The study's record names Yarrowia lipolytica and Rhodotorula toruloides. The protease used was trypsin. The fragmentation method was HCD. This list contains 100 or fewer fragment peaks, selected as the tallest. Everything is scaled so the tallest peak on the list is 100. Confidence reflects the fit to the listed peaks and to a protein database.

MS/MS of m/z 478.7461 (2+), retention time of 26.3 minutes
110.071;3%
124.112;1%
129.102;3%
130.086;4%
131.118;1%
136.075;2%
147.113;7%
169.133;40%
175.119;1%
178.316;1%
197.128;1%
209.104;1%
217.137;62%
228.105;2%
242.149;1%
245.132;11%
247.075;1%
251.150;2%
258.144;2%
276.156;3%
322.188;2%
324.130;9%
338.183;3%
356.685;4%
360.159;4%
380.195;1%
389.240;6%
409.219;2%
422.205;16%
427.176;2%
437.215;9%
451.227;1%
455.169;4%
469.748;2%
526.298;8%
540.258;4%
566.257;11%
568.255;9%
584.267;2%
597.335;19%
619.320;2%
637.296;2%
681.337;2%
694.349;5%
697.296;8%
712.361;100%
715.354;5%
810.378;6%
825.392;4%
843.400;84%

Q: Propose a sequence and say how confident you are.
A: IMDAHLEK (99%)

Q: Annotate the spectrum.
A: 147.113 is y1 | 276.156 is y2 | 389.240 is y3 | 526.298 is y4 | 597.335 is y5 | 712.361 is y6 | 356.685 is y6^2+ | 843.400 is y7 | 422.205 is y7^2+ | 245.132 is b2 | 360.159 is b3 | 568.255 is b5 | 681.337 is b6 | 810.378 is b7 | 129.102 is y1-H2O | 130.086 is y1-NH3 | 258.144 is y2-H2O | 694.349 is y6-H2O | 825.392 is y7-H2O | 217.137 is a2 | 540.258 is a5 | 209.104 is internal AH | 247.075 is internal MD | 251.150 is internal HL | 322.188 is internal AHL | 324.130 is internal DAH | 380.195 is internal HLE | 437.215 is internal DAHL | 451.227 is internal AHLE | 455.169 is internal MDAH | 110.071 is imm H

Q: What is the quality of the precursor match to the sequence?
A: Since the calculated m/z is 478.7471, the error works out to -2.1 ppm.

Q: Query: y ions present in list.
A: y1, y2, y3, y4, y5, y6 and y7.